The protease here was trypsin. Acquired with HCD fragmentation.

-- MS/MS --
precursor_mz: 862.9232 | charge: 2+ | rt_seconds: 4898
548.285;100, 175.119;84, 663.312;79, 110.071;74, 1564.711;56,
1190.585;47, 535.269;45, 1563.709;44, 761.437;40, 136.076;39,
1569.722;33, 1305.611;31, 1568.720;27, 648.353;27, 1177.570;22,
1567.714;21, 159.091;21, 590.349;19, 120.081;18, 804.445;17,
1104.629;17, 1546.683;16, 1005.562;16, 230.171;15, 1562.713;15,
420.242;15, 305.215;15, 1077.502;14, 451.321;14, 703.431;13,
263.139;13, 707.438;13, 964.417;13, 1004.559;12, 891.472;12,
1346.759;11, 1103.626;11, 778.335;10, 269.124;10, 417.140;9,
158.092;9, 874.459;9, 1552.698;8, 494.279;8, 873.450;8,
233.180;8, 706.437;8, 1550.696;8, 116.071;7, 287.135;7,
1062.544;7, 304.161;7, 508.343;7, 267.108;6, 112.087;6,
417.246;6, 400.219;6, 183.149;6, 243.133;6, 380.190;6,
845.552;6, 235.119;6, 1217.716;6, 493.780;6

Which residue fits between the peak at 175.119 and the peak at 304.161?
Subtraction gives 129.042, which matches the residue mass of glutamate (E) (129.043).

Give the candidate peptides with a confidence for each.
#1 [TMTpro]-DDILWDDMLER | 0.90

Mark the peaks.
112.087 (imm. R-NH3) | 158.092 (y1-NH3) | 159.091 (imm. W) | 175.119 (y1) | 243.133 (internal LE) | 287.135 (y2-NH3) | 304.161 (y2) | 305.215 (cleaved tag) | 400.219 (y3-NH3) | 417.140 (internal WDD) | 417.246 (y3) | 420.242 (b1) | 535.269 (b2) | 548.285 (y4) | 648.353 (b3) | 663.312 (y5) | 761.437 (b4) | 778.335 (y6) | 964.417 (y7) | 1062.544 (b6) | 1077.502 (y8) | 1177.570 (b7) | 1190.585 (y9) | 1305.611 (y10)